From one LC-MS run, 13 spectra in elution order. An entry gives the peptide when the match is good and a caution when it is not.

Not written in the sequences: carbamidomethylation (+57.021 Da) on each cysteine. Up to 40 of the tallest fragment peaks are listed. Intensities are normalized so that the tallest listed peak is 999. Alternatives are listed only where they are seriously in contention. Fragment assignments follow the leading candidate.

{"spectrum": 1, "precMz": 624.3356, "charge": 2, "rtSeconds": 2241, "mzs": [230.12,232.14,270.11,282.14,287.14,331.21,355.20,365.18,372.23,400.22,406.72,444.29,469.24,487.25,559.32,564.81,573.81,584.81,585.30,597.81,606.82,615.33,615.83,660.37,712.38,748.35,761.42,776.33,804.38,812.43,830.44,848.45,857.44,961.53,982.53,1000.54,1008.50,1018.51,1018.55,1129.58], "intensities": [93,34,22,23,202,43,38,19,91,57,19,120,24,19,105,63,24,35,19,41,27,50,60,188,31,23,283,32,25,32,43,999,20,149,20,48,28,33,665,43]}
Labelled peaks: 232.14 y2 | 331.21 y3 | 444.29 y4 | 559.32 y5 | 660.37 y6 | 761.42 y7 | 848.45 y8 | 961.53 y9 | 1018.55 y10 | 573.81 y11^2 | 230.12 b2 | 287.14 b3 | 400.22 b4 | 487.25 b5 | 804.38 b8 | 830.44 y8-H2O | 1000.54 y10-H2O | 1129.58 y11-NH3 | 564.81 y11-H2O^2 | 270.11 b3-NH3 | 469.24 b5-H2O | 372.23 a4 | 615.33 prec-H2O^2 | 615.83 prec-NH3^2
Likeliest peptide: TQGISTTDLVGR
Est. probability: 99%
PTMs: none; Formula: C51H90N16O20

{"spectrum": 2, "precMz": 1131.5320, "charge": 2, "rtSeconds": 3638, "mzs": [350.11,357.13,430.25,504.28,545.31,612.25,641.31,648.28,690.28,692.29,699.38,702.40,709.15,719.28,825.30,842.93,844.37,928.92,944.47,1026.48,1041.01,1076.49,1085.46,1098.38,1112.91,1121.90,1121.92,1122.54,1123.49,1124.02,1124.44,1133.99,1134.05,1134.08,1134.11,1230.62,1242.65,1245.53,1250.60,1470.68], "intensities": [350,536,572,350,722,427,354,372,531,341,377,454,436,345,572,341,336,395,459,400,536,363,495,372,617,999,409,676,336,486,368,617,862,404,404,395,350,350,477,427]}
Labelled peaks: 545.31 y4 | 1230.62 y10 | 1122.54 prec-H2O^2
Likeliest peptide: IFCCHGGLSPDLQTMEQIR
Est. probability: 60%
Also possible: other (confidence 40%)

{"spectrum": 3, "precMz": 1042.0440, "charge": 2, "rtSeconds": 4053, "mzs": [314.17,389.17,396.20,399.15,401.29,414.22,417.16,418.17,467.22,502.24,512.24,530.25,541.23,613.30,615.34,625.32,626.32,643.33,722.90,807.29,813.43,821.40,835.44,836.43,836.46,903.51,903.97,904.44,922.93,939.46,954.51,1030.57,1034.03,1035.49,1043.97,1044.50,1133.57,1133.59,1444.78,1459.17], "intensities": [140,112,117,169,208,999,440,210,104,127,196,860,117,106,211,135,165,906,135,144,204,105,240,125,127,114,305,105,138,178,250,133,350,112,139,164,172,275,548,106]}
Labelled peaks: 401.29 y3 | 1030.57 y9 | 835.44 y15^2 | 903.97 y16^2 | 414.22 b3 | 625.32 b5 | 939.46 b8 | 396.20 b3-H2O | 1035.49 b9-H2O | 502.24 int. ICLD
Likeliest peptide: IYHPNINSNGAICLDILR
Est. probability: 85%
Also possible: other (confidence 15%)
PTMs: only the fixed ones; Formula: C91H147N27O27S

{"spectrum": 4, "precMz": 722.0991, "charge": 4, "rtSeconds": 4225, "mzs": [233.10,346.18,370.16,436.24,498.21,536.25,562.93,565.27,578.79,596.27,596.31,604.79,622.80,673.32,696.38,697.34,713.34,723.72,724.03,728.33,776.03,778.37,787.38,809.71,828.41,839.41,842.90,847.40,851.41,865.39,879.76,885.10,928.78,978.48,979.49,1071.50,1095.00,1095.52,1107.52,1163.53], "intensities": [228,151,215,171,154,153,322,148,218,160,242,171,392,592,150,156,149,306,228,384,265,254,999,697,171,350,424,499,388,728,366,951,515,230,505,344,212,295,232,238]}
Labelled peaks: 436.24 y3 | 565.27 y4 | 728.33 y5 | 865.39 y6 | 978.48 y7 | 1107.52 y8 | 622.80 y9^2 | 673.32 y10^2 | 787.38 y12^2 | 851.41 y13^2 | 1095.00 y17^2 | 1163.53 y18^2 | 776.03 y18^3 | 809.71 y19^3 | 847.40 y20^3 | 885.10 y21^3 | 928.78 y22^3 | 233.10 b2 | 346.18 b3 | 828.41 b7 | 1071.50 b9 | 536.25 b9^2 | 778.37 y12-H2O^2 | 842.90 y13-NH3^2 | 498.21 int. THMQ
Likeliest peptide: TMLITHMQDLQEVTHEIHYENFR
Est. probability: 99%
PTMs: none; Formula: C126H193N35O39S2

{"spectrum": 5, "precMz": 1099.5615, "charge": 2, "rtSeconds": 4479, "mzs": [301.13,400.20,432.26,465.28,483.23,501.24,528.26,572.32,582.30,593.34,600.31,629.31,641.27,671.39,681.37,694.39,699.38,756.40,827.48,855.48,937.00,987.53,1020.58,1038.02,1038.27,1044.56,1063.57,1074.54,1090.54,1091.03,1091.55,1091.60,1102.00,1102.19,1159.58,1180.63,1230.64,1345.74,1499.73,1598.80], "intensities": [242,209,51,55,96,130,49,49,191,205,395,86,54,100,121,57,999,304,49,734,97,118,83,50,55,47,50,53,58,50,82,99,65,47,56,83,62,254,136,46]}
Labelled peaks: 1074.54 y9 | 1230.64 y11 | 1499.73 y14 | 1598.80 y15 | 301.13 b2 | 400.20 b3 | 501.24 b4 | 600.31 b5 | 699.38 b6 | 483.23 b4-H2O | 582.30 b5-H2O | 681.37 b6-H2O | 572.32 a5 | 671.39 a6 | 1090.54 prec-H2O^2
Likeliest peptide: YHVTVVPGDGVGPELMLCVR
Est. probability: 90%
PTMs: only the fixed ones; Formula: C97H156N26O28S2

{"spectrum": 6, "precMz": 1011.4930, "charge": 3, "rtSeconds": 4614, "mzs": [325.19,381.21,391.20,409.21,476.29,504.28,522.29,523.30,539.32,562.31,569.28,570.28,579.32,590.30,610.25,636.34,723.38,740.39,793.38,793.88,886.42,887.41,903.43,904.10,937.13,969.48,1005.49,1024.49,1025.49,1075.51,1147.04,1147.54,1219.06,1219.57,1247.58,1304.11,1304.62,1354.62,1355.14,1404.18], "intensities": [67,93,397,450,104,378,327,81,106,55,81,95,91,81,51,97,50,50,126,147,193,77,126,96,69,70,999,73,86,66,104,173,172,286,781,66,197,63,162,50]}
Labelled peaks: 590.30 y5 | 569.28 y9^2 | 793.38 y13^2 | 886.42 y14^2 | 1024.49 y16^2 | 1147.04 y19^2 | 1219.06 y21^2 | 1247.58 y22^2 | 1304.11 y23^2 | 903.43 y24^3 | 1404.18 y25^2 | 325.19 b3 | 539.32 b5 | 740.39 b8 | 409.21 b4-NH3 | 522.29 b5-NH3 | 579.32 b6-NH3 | 636.34 b7-NH3 | 723.38 b8-NH3 | 1005.49 prec-H2O^3 | 793.88 y13^2 isotope | 1147.54 y19^2 isotope | 1219.57 y21^2 isotope | 1304.62 y23^2 isotope
Likeliest peptide: QPVTLGGSGSTYIWGYLDNNYRPNMTK
Est. probability: 90%
PTMs: none; Formula: C135H202N36O42S; Protein match: Proteasome subunit beta (XAT740_LOCUS9634, A0A814BWF1)

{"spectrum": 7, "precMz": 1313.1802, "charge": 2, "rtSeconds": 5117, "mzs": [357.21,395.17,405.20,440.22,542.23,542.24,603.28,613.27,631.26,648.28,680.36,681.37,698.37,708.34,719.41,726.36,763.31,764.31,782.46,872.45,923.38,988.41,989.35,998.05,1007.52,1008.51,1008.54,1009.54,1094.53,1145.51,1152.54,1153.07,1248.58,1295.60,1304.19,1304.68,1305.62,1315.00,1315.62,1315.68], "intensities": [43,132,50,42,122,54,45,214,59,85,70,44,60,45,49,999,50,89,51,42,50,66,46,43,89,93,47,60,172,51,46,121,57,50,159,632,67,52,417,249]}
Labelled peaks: 1304.68 y13 | 395.17 b3 | 542.23 b4 | 613.27 b5 | 726.36 b6 | 1007.52 b9 | 998.05 y20-H2O^2 | 708.34 b6-H2O | 1304.19 prec-H2O^2
Likeliest peptide: EHQFAIPAINVTSSSAINSVLEAAR
Est. probability: 90%
PTMs: none; Formula: C114H185N33O38
Likely interfering peptide: CYGPGLDPQGVFLESPTEFTVDAK, 2+, precursor 1314.12. Ions: 648.28 b6 | 680.36 y6 | 763.31 b7 | 988.41 b9 | 1094.53 y10

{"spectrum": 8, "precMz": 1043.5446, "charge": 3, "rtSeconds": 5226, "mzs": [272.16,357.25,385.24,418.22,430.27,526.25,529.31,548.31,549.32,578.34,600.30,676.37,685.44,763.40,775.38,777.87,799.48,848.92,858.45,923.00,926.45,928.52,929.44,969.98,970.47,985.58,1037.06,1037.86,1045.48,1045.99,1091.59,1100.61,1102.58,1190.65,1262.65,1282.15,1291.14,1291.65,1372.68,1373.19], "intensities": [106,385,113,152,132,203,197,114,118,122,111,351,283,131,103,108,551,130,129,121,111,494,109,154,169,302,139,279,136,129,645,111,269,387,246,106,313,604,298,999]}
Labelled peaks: 430.27 y4 | 685.44 y7 | 799.48 y8 | 928.52 y9 | 1091.59 y10 | 1190.65 y11 | 858.45 y16^2 | 1262.65 y23^2 | 1291.14 y24^2 | 1372.68 y25^2 | 272.16 b3 | 385.24 b4 | 548.31 b5 | 763.40 b8 | 926.45 b9 | 848.92 b16^2 | 969.98 b18^2 | 1282.15 y24-H2O^2 | 1291.65 b24-H2O^2 | 357.25 a4 | 1037.86 prec-NH3^3 | 526.25 int. PADEI
Likeliest peptide: LSAIYGGTYMLDKPADEIVYENGVVVGVR
Est. probability: 99%
PTMs: none; Formula: C141H222N34O44S

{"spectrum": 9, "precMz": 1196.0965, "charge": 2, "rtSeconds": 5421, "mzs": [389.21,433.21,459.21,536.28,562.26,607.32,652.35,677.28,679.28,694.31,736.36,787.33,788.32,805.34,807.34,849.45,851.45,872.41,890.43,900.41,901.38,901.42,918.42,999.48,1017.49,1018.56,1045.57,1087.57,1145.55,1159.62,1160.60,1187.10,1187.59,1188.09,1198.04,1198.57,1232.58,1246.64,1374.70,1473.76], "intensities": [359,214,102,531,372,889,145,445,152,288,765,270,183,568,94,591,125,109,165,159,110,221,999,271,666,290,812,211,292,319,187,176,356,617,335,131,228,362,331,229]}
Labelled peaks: 389.21 y4 | 536.28 y5 | 607.32 y6 | 736.36 y7 | 849.45 y8 | 1045.57 y10 | 1159.62 y11 | 1246.64 y12 | 1374.70 y13 | 1473.76 y14 | 433.21 b4 | 562.26 b5 | 677.28 b6 | 805.34 b7 | 918.42 b8 | 1017.49 b9 | 1145.55 b10 | 1232.58 b11 | 787.33 b7-H2O | 788.32 b7-NH3 | 900.41 b8-H2O | 901.38 b8-NH3 | 999.48 b9-H2O | 890.43 a8 | 1187.10 prec-H2O^2 | 1187.59 prec-NH3^2 | 459.21 int. TLED | 1188.09 prec-NH3^2 isotope
Likeliest peptide: SMTLEDQIVQSNPVLEAFGNAK
Est. probability: 99%
PTMs: none; Formula: C103H167N27O36S

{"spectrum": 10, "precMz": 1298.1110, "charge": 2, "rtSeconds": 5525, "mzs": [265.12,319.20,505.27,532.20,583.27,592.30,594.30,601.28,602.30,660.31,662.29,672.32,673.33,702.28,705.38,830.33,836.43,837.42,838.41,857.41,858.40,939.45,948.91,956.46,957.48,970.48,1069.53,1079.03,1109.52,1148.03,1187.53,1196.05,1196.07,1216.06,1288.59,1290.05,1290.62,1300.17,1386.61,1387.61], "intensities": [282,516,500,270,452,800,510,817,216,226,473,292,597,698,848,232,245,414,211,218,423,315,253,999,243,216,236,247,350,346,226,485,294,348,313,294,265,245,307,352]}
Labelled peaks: 838.41 y8 | 601.28 b6 | 672.32 b7 | 857.41 b9 | 956.46 b10 | 583.27 b6-H2O | 939.45 b10-NH3
Likeliest peptide: AEVSDVANAVLDNADCIM(+15.99)LSGESAK
Est. probability: 60%
Also possible: other (confidence 40%)

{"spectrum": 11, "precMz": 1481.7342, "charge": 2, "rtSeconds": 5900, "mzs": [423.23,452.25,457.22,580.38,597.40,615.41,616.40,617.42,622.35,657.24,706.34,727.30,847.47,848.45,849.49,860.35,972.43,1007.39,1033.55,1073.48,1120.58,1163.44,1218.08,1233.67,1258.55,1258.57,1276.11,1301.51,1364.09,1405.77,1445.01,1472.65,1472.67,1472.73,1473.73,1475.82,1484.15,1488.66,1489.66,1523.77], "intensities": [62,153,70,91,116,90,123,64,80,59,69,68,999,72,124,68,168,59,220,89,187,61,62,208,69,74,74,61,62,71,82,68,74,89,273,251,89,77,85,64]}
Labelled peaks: 452.25 y4 | 622.35 y6 | 847.47 y8 | 1033.55 y9 | 1120.58 y10 | 1233.67 y11 | 972.43 b9 | 1073.48 b10 | 1258.55 b12 | 1488.66 b14 | 1472.73 prec-H2O^2 | 1489.66 b14 isotope
Likeliest peptide: LAIDDDSNQTGQMVAGLLSWPQAVFASK
Est. probability: 90%
PTMs: none; Formula: C130H204N34O43S

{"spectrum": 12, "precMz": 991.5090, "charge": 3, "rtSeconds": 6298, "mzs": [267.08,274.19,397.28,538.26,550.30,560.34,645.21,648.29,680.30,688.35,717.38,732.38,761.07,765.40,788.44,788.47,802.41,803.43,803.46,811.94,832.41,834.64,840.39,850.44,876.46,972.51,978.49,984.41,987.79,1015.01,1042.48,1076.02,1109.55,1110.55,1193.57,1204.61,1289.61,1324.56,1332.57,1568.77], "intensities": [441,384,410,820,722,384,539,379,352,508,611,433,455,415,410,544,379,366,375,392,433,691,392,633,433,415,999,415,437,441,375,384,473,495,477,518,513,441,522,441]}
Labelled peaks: 274.19 y2 | 550.30 y4 | 850.44 y7 | 978.49 y8 | 1109.55 y9 | 397.28 b4 | 560.34 b5 | 788.44 b7 | 1110.55 y9 isotope
Likeliest peptide: IIAVYDLGGGTFDISVLEMQSNVFEVR
Est. probability: 90%
PTMs: none; Formula: C134H210N32O42S

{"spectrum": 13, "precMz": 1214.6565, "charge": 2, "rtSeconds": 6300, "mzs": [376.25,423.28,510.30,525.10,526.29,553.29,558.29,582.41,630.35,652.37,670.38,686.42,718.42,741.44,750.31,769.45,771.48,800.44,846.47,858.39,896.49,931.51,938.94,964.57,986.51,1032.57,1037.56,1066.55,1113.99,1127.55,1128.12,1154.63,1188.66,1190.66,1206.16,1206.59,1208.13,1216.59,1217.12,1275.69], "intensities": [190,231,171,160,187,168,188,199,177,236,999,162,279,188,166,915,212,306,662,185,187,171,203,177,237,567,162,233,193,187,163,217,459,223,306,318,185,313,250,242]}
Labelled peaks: 718.42 y6 | 846.47 y7 | 1032.57 y9 | 1188.66 y11 | 1275.69 y12 | 670.38 b7 | 769.45 b8 | 652.37 b7-H2O | 1206.16 prec-NH3^2
Likeliest peptide: VTDGALLVVDAVSGVSVQTETVLR
Est. probability: 90%
PTMs: none; Formula: C105H182N28O37

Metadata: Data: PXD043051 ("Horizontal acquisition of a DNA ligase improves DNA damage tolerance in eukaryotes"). Taxon: Adineta vaga. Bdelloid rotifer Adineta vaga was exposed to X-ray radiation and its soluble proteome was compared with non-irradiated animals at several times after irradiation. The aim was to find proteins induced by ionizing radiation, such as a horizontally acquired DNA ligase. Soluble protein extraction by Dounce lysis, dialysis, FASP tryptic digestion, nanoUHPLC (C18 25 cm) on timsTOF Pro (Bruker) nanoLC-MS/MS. The sample: material: whole animal soluble protein extract. Proteins were digested with trypsin. The data come from timsTOF Pro.